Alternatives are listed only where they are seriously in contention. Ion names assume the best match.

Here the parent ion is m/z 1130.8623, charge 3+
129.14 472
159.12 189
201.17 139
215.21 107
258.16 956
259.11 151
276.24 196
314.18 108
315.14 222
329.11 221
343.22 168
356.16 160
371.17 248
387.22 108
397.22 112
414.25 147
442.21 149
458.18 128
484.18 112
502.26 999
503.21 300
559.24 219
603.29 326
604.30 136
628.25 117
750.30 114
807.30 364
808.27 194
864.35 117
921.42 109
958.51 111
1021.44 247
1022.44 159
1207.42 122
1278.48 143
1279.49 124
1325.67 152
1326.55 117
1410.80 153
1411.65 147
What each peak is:
276.24	y2 +EK
502.26	y4 +PE
603.29	y5 +T
750.30	y6 +F
807.30	y7 +G
1021.44	y9 +TL
1207.42	y11 +AD
1278.48	y12 +A
958.51	y17++
1325.67	y23++
1410.80	y25++ +GI
129.14	b2 +GA
258.16	b3 +E
371.17	b4 +I
442.21	b5 +A
628.25	b7 +EG
387.22	y3-H2O
484.18	y4-H2O
343.22	a4
414.25	a5
503.21	y4 isotope
604.30	y5 isotope
808.27	y7 isotope
1022.44	y9 isotope
1279.49	y12 isotope
Candidate peptides:
* GAEIAEGIDDVEEFH[+57.0215]NTEVAADTLGFTPEEK: 40%
* GAEIAEGIDDVEEFHNTE[+57.0215]VAADTLGFTPEEK: 15%
Same sequence; the site is what is uncertain.
Measured neutral mass: 3389.565 Da

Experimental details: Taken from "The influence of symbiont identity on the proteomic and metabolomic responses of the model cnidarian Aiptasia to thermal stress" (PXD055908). Organism: Exaiptasia diaphana. Sample details: material: host tissue fraction (symbionts removed). Proteolysis: trypsin. How were the spectra acquired? On Orbitrap Fusion Lumos, using HCD. Expect fragment mass errors of up to 0.5 m/z.